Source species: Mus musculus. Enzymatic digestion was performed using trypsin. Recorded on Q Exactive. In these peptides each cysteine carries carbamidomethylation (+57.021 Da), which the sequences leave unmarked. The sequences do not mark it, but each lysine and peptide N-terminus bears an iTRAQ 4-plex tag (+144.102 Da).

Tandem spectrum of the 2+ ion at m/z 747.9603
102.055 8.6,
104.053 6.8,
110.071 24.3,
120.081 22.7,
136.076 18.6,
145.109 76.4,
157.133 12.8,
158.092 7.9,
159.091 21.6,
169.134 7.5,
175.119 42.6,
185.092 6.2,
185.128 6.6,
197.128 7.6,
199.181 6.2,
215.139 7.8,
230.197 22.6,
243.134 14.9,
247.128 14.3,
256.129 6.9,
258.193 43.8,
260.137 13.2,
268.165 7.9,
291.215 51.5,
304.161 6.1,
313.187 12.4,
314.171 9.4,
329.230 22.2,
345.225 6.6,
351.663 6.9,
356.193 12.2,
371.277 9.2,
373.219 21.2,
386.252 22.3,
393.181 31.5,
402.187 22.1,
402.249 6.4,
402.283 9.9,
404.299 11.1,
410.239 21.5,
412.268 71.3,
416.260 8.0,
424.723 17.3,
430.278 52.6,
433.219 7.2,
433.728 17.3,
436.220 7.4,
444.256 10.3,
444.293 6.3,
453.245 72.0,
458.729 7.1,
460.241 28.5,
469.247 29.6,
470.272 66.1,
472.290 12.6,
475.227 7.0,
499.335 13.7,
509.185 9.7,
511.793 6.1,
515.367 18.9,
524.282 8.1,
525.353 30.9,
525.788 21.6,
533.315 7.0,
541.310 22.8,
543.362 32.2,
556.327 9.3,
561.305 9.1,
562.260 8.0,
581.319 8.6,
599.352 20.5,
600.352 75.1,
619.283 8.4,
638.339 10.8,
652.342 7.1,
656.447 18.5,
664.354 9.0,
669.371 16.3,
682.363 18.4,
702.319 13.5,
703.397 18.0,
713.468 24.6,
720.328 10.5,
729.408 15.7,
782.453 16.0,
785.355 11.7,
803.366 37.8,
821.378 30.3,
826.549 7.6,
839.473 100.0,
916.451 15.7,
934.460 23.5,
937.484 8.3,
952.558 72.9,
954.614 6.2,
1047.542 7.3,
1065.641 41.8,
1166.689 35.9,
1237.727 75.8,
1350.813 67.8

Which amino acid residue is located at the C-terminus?
Arginine, symbol R.

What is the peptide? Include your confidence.
LATLLGLQAPPTR [high]

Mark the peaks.
* 145.109 = whole tag
* 158.092 = y1-NH3
* 175.119 = y1
* 197.128 = internal-TL-H2O
* 215.139 = internal-TL
* 230.197 = a1
* 258.193 = b1
* 313.187 = internal-LQA
* 329.230 = b2
* 356.193 = y3-NH3
* 373.219 = y3
* 402.283 = a3
* 410.239 = internal-LQAP
* 412.268 = b3-H2O
* 430.278 = b3
* 453.245 = y4-NH3
* 470.272 = y4
* 515.367 = a4
* 524.282 = y5-NH3
* 525.353 = b4-H2O
* 541.310 = y5
* 543.362 = b4
* 652.342 = y6-NH3
* 656.447 = b5
* 669.371 = y6
* 713.468 = b6
* 782.453 = y7
* 826.549 = b7
* 839.473 = y8
* 952.558 = y9
* 954.614 = b8
* 1065.641 = y10
* 1166.689 = y11
* 1237.727 = y12